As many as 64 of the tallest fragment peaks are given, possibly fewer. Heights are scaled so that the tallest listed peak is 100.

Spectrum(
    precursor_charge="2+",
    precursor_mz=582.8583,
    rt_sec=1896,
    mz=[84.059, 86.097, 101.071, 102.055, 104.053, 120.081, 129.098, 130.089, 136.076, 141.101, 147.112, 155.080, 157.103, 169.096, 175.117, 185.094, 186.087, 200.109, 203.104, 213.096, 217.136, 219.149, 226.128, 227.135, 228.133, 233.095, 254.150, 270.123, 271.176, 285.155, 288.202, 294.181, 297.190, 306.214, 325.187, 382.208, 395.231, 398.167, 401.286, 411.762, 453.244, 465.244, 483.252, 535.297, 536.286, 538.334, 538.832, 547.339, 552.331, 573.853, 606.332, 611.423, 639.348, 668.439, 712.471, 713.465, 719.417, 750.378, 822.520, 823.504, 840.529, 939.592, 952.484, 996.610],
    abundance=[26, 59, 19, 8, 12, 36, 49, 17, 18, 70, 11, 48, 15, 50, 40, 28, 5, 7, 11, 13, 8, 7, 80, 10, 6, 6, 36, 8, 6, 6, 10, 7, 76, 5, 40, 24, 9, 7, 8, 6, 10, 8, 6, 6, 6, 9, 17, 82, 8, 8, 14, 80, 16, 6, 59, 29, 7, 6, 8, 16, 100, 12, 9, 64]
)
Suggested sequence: APGVQTPIILR (almost certain)
PTMs: none
Formula: C53H93N15O14
Matched intensity: 66%
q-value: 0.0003
Protein: Catalase (GSMUA_294610.1, A0A804HSM9)
Position in protein: 92-102
Observed mass: 1163.702 Da
Residues the ladder does not order: P7-I8
Annotation: y1 at 175.117, y2 at 288.202, y3 at 401.286, y5 at 611.423, y5++ at 306.214, y6 at 712.471, y7 at 840.529, y8 at 939.592, y9 at 996.610, y10++ at 547.339, b2 at 169.096, b4 at 325.187, b5 at 453.244, y2-NH3 at 271.176, y7-H2O at 822.520, y7-NH3 at 823.504, y7-H2O++ at 411.762, y10-H2O++ at 538.334, y10-NH3++ at 538.832, b6-H2O at 536.286, a2 at 141.101, a4 at 297.190, p-H2O++ at 573.853, internal-PG at 155.080, internal-VQ at 228.133, internal-PGV at 254.150, internal-GVQ at 285.155, internal-PGVQ at 382.208, internal-PGVQT at 483.252, imm(L/I) at 86.097, imm(Q) at 101.071
Another precursor seems to contribute: DPGQQPFTFK, 2+, precursor 582.79. Ions: y1 at 147.112, y2 at 294.181, y3 at 395.231, b4 at 398.167, y5 at 639.348, y8 at 952.484

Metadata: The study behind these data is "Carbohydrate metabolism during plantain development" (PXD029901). Source species: Musa AAB Group. Conditions of this sample: material: fruit pulp; extract: phenol extraction, ammonium acetate precipitation, tryptic digest. The protein sample was treated with trypsin for digestion. Analysis was carried out on Q Exactive.